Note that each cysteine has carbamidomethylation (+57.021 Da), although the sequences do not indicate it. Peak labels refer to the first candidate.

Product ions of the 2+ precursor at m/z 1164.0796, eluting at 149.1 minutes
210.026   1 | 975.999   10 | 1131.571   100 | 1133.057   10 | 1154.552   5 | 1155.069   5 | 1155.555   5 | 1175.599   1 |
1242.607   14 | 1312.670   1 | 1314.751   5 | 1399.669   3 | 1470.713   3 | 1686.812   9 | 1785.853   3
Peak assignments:
1175.60  y11+
1312.67  y12+ +H
1399.67  y13+ +S
1470.71  y14+ +A
1686.81  y16+ +TD
1785.85  y17+ +V
1155.07  p-H2O++
1155.56  p-NH3++
Likeliest peptide: AGQTALVTDASHCAGPAFVQLGR
Probability correct: 90%
Competing matches: n/a
Mods: only the fixed ones | Error: -1.8 ppm | Share of listed intensity explained: 18% | Cleavages seen: 6 of 22 | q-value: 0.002 | From protein: Alcohol dehydrogenase, zinc-containing (PP_2827, Q88J22) | Position in protein: 145-167

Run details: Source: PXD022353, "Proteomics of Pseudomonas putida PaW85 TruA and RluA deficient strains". The sample was prepared from Pseudomonas putida KT2440. The sample: strain: PaW85 (KT2440 isogenic); material: whole cells; genotype: wild type; medium: M9 glucose + casamino acids; time: mid-log phase. Proteins were proteolysed with trypsin. What were the spectra measured on? LTQ Orbitrap XL.